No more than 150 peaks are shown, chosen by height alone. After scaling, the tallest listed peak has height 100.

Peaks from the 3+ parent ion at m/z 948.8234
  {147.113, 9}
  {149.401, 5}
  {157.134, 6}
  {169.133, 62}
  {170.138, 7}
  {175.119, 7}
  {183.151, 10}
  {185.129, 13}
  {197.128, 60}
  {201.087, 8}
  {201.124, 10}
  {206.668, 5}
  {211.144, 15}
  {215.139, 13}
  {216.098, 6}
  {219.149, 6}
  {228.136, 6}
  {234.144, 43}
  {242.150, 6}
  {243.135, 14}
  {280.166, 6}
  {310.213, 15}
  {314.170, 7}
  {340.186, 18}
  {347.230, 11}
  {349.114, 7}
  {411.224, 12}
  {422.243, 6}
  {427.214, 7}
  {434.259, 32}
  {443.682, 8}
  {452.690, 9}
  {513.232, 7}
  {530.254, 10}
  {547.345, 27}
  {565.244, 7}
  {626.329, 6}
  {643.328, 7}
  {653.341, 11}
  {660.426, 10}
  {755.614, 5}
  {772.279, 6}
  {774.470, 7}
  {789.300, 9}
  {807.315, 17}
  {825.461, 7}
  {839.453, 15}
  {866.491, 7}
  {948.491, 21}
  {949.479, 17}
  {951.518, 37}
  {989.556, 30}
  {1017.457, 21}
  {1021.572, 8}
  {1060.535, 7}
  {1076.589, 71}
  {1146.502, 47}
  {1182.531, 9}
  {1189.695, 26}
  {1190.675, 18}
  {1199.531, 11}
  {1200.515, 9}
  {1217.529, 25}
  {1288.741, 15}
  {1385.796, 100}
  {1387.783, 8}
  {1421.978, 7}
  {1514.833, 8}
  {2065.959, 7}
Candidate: LTDENM[Oxidation]SPLEALEPVLSSQNILSISK, secure
PTMs: oxidation on M6
Calculated mass: 2843.4474 Da
Mass error: +0.3 ppm
Matched intensity: 65%
Backbone bonds with an ion: 17 of 25
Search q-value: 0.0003
Protein: NBAS subunit of NRZ tethering complex (NBAS, A2RRP1)
Species: Homo sapiens
Fragment annotation: [(1385.80, "y13"), (1076.59, "y10"), (197.13, "b2-H2O"), (1146.50, "b10"), (234.14, "y2"), (434.26, "y4"), (989.56, "y9"), (547.35, "y5"), (1217.53, "b11"), (1017.46, "b9"), (340.19, "internal-PLE"), (807.32, "b7"), (211.14, "internal-PL"), (310.21, "internal-PVL"), (1288.74, "y12"), (243.14, "internal-LE"), (215.14, "b2"), (185.13, "internal-AL"), (411.22, "internal-PLEA"), (347.23, "y3"), (1199.53, "b11-H2O"), (660.43, "y6"), (201.12, "internal-LS"), (147.11, "y1"), (789.30, "b7-H2O"), (1200.52, "b11-NH3"), (1514.83, "y14"), (201.09, "internal-EA"), (774.47, "y7"), (427.21, "internal-SPLE"), (314.17, "internal-LEA"), (349.11, "internal-NM[Oxidation]S"), (157.13, "internal-AL-CO"), (228.14, "internal-NI"), (216.10, "internal-SQ")]

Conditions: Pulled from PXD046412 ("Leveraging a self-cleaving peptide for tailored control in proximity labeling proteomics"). Sample organism: Homo sapiens. Sample conditions: material: cells; extract: streptavidin pull-down of biotinylated proteins. Enzyme used for proteolysis: trypsin. Mass spectrometer: Q Exactive HF. Where isotope peaks gave a fragment's charge, it was converted to its singly charged m/z.